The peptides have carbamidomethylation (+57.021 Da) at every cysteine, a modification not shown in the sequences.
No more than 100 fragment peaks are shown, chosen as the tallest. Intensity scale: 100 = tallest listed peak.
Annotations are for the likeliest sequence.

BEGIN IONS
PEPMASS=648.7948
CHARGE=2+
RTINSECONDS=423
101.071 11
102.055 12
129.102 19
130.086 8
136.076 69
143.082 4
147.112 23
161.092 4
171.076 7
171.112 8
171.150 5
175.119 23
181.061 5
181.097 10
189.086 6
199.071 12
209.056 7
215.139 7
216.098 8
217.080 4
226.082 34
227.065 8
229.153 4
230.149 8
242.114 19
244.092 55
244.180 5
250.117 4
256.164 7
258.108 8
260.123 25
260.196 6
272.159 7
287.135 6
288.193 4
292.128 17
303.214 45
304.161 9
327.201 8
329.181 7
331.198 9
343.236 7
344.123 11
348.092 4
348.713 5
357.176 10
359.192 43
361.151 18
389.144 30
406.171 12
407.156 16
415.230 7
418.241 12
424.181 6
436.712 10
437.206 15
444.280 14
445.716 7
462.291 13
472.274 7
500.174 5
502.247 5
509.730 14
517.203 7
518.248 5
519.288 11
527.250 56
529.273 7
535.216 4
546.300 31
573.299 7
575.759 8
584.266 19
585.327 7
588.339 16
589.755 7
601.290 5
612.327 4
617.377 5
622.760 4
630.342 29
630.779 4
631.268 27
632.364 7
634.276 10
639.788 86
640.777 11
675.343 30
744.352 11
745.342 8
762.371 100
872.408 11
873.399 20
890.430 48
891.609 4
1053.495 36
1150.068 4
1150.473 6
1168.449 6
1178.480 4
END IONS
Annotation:
101.071: immonium Q
102.055: a(1)
129.102: y(1)-H2O
130.086: y(1)-NH3
136.076: immonium Y
147.112: y(1)
189.086: internal-SE-CO
199.071: internal-SE-H2O
216.098: a(2)
217.080: internal-SE
226.082: b(2)-H2O
227.065: b(2)-NH3
244.092: b(2)
258.108: internal-EQ
292.128: internal-YQ
303.214: y(2)
389.144: b(3)-H2O
406.171: internal-NYQ
407.156: b(3)
418.241: y(3)
436.712: y(7)-H2O++
437.206: y(7)-NH3++
445.716: y(7)++
517.203: b(4)-H2O
518.248: y(8)-H2O++
527.250: y(8)++
529.273: y(4)-NH3
535.216: b(4)
546.300: y(4)
575.759: y(9)-NH3++
584.266: y(9)++
639.788: precursor-H2O++
675.343: y(5)
745.342: y(6)-NH3
762.371: y(6)
873.399: y(7)-NH3
890.430: y(7)
1053.495: y(8)
1150.473: b(9)
Proposed sequence: ENYQSEQDRK [0.99]
PTMs: none
Elemental formula: C52H81N17O22
Mass error: +0.6 ppm
Matched intensity: 61%
Bond coverage: 9 of 9
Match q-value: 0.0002
Protein match: Succinate dehydrogenase [ubiquinone] iron-sulfur subunit, mitochondrial (AXG93_2278s1690, A0A176WFR5)
Location: 192-201
Species: Marchantia polymorpha

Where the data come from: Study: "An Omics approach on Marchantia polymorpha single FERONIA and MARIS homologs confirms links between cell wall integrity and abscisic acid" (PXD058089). organism=Marchantia polymorpha. Recorded for this sample: run type: fraction series; material: thallus with rhizoids; pooled conditions: Tak-1, Tak-2, Mpfer-1, Mpmri-1; extract: strong cation exchange fractionation; fraction: SCX fraction 5. The protease here was trypsin. How were the spectra acquired? On Q Exactive Plus, using HCD.